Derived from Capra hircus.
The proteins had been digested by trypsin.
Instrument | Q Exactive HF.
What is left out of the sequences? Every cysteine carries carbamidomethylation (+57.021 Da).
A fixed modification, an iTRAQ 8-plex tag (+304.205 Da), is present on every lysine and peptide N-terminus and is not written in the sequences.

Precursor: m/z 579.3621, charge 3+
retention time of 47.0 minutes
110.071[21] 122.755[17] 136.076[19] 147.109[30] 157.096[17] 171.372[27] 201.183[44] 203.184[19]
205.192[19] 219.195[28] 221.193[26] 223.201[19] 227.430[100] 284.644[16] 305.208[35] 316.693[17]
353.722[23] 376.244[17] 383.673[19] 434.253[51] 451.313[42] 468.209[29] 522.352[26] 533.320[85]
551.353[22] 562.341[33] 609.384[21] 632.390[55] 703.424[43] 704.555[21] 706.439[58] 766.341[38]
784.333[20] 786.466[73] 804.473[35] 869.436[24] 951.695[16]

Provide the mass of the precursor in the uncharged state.
Multiplying (m/z − 1.00728) by 3 gives a neutral mass of 1735.064 Da.

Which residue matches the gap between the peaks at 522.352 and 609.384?
The gap is 87.032, which matches serine (S), residue mass 87.032.

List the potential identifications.
EVVATLLPSAK
Posterior probability: 99%

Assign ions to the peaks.
- 353.722: y4 2+
- 434.253: b1
- 451.313: y1
- 522.352: y2
- 533.320: b2
- 609.384: y3
- 632.390: b3
- 703.424: b4
- 706.439: y4
- 786.466: b5-H2O
- 804.473: b5

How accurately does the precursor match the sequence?
Calc. m/z 579.3641, error -3.5 ppm.

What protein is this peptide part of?
Motile sperm domain-containing protein 1 (A0A8C2RZF4), residues 166 to 176 (shared; other genes: 1).

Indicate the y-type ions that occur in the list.
y1, y2, y3 and y4.

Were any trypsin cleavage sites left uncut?
No.